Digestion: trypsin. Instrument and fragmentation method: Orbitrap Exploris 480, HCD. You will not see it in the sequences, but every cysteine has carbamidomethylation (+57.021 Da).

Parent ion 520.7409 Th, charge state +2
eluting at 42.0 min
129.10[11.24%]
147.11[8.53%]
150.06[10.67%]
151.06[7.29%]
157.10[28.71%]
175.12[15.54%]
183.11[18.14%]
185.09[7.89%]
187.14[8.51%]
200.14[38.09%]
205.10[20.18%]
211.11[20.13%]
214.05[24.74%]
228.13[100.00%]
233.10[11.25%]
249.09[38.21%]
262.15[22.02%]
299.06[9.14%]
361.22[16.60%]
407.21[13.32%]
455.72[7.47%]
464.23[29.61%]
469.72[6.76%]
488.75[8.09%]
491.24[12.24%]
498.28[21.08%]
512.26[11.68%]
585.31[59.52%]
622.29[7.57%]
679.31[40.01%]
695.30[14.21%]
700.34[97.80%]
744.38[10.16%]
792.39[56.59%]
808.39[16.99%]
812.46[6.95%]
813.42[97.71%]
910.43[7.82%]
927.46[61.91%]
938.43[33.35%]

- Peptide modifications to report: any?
  Yes, the peptide bears oxidation on M2.

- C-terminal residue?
  Lysine, symbol K.

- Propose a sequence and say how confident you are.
  * TM[Oxidation]LGMSQEK [0.99]

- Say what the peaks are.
  792.39: y7, 679.31: y6, 249.09: b2, 491.24: y4, 129.10: y1-H2O, 147.11: y1, 185.09: b2-CH4SO, 622.29: y5
Probably mixed in: INLDSHVSR, charge 2, m/z 520.78; its peaks: 175.12: y1, 228.13: b2, 262.15: y2, 361.22: y3, 498.28: y4, 585.31: y5, 700.34: y6, 813.42: y7, 927.46: y8